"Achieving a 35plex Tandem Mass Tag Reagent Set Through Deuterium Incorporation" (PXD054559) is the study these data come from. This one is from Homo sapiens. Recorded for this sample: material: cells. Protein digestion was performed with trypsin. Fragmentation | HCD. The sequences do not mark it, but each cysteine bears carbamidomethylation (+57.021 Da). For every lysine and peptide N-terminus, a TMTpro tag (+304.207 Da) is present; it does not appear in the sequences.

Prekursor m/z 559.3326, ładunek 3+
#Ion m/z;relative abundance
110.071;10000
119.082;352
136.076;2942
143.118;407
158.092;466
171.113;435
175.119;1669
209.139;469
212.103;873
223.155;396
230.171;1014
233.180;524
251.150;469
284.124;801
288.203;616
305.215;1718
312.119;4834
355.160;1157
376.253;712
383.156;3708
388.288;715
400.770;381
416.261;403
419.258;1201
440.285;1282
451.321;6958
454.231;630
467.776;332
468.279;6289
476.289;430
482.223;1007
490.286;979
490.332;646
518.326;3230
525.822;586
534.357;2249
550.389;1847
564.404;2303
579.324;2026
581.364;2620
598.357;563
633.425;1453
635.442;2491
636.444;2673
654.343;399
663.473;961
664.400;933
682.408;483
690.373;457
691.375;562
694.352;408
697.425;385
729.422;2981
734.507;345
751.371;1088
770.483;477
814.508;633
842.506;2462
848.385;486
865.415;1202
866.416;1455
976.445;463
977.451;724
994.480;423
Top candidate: NVPNLHVM[Oxidation]K (almost certain)
Mods: oxidation on M8
Elemental formula: C62[13C]14H128N16[15N]4O19S
Monoisotopic mass: 1674.9736 Da
Precursor mass error: +1.4 ppm
Backbone bonds with an ion: 7 of 8
Observed mass: 1674.976 Da
Order not fixed by the main ion series: P3-N4
Identified fragments: imm H (110.071), cleaved tag (305.215), b1 (419.258), y1 (451.321), b6 2+ (490.286), a2 (490.332), b2 (518.326), y2-CH4SO (534.357), y2 (598.357), y3-CH4SO (633.425), y3 (697.425), b4 (729.422), y4-CH4SO (770.483), a5 (814.508), b5 (842.506)